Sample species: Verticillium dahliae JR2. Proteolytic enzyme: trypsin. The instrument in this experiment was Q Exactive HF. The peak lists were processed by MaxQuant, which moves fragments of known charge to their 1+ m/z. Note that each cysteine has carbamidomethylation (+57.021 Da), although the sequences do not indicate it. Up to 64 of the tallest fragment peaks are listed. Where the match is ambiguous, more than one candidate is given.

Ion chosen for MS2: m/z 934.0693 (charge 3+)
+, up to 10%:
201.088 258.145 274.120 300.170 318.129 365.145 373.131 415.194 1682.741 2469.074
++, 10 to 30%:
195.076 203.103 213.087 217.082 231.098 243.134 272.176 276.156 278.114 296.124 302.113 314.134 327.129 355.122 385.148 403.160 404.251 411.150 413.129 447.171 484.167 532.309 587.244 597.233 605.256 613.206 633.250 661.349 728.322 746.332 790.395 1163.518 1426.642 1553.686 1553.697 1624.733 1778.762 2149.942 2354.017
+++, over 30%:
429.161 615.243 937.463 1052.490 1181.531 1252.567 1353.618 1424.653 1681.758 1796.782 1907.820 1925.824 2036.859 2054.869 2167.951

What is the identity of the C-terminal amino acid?
K = lysine.

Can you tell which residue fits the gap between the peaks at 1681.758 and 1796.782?
The two peaks differ by 115.024; this matches asparagine (N) with deamidation, residue mass 115.027.

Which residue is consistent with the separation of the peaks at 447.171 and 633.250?
The observed gap, 186.079, agrees with the residue mass of tryptophan (W), 186.079.

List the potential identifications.
  ETTDWLEEN(deam)GAEATAEDFEEQKEK [95%]

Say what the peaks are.
int AE: 201.09
a2: 203.10
b2-H2O: 213.09
int TD: 217.08
b2: 231.10
int LE: 243.13
y2-H2O: 258.15
int WL-CO: 272.18
int DW-CO: 274.12
y2: 276.16
int WL: 300.17
int DW: 302.11
b3-H2O: 314.13
int TTD: 318.13
int TDW-H2O: 385.15
int TDW: 403.16
y3: 404.25
int DWL: 415.19
b4-H2O: 429.16
b4: 447.17
y4: 532.31
a5: 605.26
b5-H2O: 615.24
b5: 633.25
y5: 661.35
b6-H2O: 728.32
b6: 746.33
y6: 790.40
y7: 937.46
y8: 1052.49
y9-H2O: 1163.52
y9: 1181.53
y10: 1252.57
y11: 1353.62
y12: 1424.65
y13: 1553.70
y14: 1624.73
y15: 1681.76
y16-H2O: 1778.76
y16: 1796.78
y17-H2O: 1907.82
y17: 1925.82
y18-H2O: 2036.86
y18: 2054.87
y19-H2O: 2149.94
y19: 2167.95
y20: 2354.02
y21: 2469.07

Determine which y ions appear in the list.
y2, y3, y4, y5, y6, y7, y8, y9, y10, y11, y12, y13, y14, y15, y16, y17, y18, y19, y20 and y21.

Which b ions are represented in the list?
b2, b4, b5 and b6.

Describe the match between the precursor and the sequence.
The m/z should be 934.0700 in theory, so the error is -0.8 ppm.